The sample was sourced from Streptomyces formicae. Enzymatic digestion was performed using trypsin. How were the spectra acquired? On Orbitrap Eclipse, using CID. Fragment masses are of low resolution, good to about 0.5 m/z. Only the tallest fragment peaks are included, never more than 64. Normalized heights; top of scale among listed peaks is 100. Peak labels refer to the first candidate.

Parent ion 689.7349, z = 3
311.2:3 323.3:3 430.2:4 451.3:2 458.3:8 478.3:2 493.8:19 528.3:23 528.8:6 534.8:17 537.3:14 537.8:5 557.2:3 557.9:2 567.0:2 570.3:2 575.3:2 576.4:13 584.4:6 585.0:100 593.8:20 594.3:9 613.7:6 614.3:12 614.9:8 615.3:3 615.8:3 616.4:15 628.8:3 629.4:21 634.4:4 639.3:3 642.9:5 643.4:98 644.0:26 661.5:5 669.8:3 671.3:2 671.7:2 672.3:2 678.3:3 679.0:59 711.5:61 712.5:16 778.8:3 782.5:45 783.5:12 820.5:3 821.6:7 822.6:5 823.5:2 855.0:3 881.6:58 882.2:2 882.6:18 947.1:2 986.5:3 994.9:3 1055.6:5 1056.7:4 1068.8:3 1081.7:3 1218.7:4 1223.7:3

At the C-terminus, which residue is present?
R (arginine).

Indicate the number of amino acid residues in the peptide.
Length: 18 residues.

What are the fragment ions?
430.2 = y4+; 614.3 = y6+ +AL; 711.5 = y7+ +P; 782.5 = y8+ +A; 881.6 = y9+ +V; 994.9 = y10+ +L; 1081.7 = y11+ +S; 458.3 = b6++; 986.5 = b7+ +A; 493.8 = b7++; 537.3 = b8++ +S; 593.8 = b9++ +L; 643.4 = b10++ +V; 679.0 = b11++ +A; 947.1 = b17++; 1055.6 = b8-H2O+; 585.0 = b9-H2O++; 712.5 = y7+ isotope; 783.5 = y8+ isotope; 1056.7 = b8-H2O+ isotope

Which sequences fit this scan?
[TMTpro]-YFATAGASLVAPALAALR [99%]